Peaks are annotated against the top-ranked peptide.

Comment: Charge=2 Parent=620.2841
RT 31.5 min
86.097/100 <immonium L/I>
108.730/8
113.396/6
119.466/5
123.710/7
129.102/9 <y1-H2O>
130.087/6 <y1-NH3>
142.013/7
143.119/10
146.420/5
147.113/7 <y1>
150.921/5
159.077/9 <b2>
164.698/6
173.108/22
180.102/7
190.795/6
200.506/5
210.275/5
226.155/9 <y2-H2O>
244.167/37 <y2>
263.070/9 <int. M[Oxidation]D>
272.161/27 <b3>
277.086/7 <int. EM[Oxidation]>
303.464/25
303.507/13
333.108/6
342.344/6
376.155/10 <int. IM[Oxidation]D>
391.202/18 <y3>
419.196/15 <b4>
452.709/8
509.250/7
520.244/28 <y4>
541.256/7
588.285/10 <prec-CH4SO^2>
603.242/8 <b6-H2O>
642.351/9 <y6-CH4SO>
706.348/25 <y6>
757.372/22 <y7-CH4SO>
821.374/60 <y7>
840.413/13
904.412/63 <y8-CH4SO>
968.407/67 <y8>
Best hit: TGIM[Oxidation]DSVEM[Oxidation]PK
How sure: confident, 99%
PTMs: oxidation on M4 and oxidation on M9; Error: +1.1 ppm; Cleavages seen: 8 of 10; Protein: Prefoldin subunit 3 (mgr, Q9VGP6); Position in protein: 2-12; Neutral mass: 1238.554 Da; Order not fixed by the main ion series: T1-G2, S6-V7

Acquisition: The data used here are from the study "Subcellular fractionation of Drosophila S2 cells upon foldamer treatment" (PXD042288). The sample material stems from Drosophila melanogaster. Sample details: material: cultured cells; medium: Schneider's Drosophila medium; time: 48 h. The sample was digested using trypsin. Mass spectrometer: Q Exactive HF. Fragmentation method: HCD.